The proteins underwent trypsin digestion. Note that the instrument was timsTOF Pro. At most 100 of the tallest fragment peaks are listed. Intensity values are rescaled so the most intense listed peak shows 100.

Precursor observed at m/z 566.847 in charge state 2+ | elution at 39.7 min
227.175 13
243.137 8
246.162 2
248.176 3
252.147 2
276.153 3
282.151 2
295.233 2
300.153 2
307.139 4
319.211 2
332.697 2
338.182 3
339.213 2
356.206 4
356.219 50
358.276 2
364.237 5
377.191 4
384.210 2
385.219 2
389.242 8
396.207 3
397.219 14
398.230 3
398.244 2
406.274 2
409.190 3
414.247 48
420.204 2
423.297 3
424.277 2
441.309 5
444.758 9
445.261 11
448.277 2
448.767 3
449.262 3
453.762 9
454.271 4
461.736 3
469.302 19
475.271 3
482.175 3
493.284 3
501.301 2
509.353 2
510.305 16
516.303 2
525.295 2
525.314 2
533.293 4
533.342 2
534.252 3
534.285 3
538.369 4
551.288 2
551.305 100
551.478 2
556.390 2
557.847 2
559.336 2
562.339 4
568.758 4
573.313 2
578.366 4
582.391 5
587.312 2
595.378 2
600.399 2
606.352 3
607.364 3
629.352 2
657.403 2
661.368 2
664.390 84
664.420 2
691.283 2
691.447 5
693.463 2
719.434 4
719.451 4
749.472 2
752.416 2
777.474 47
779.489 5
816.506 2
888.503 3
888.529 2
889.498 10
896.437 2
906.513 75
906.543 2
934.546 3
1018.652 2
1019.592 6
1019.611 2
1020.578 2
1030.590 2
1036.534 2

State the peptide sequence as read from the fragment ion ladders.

Given a precursor m/z of 566.847 and a charge of 2+, the neutral mass equals 1131.679 Da.

Series: y; read from: C-terminus; start: water plus a proton (19.018):
y 414.247: +395.229 = residues not identified by this step
y 551.305: +137.058 = H
y 664.390: +113.085 = L/I
y 777.474: +113.084 = L/I
y 906.513: +129.039 = E
y 1019.592: +113.079 = L/I
MH+ exceeds the last y ion by 113.09, corresponding to L/I

b-ion series, N-terminus onward, starting at 1.007 (a proton):
b2 227.175: +226.168 = possibly L/I + L/I
b3 356.219: +129.044 = E
b4 469.302: +113.083 = L/I
b5 582.391: +113.089 = L/I
b6 719.451: +137.060 = H
b7 816.506: +97.055 = P
Whole peptide (MH+, less water) minus the last b ion: 298.17 = residues not identified by this step

Sequence with mass gaps: LLELLHP{298.17}. L is written for L/I.

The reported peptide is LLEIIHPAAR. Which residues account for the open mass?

AAR accounts for the 298.17 gap (calc. 298.175).
Total: 1131.676 Da calculated, 1131.679 Da from the precursor.

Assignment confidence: 99%
Annotated peaks: y5+ = 551.305 | y6+ = 664.390 | y8+ = 906.513 | b3+ = 356.219 | y4+ = 414.247 | y7+ = 777.474 | b4+ = 469.302 | y9++ = 510.305 | y4-NH3+ = 397.219 | b2+ = 227.175 | y8-NH3+ = 889.498 | y8-H2O++ = 444.758 | y8++ = 453.762 | y7++ = 389.242 | y9+ = 1019.592 | a4+ = 441.309 | b5+ = 582.391 | internal-IIH = 364.237 | a6+ = 691.447 | internal-HPAA = 377.191 | b6+ = 719.451 | y8-H2O+ = 888.503 | y5-NH3+ = 534.285 | y5++ = 276.153 | y6++ = 332.697 | b7+ = 816.506 | y9-H2O++ = 501.301 | parent-H2O++ = 557.847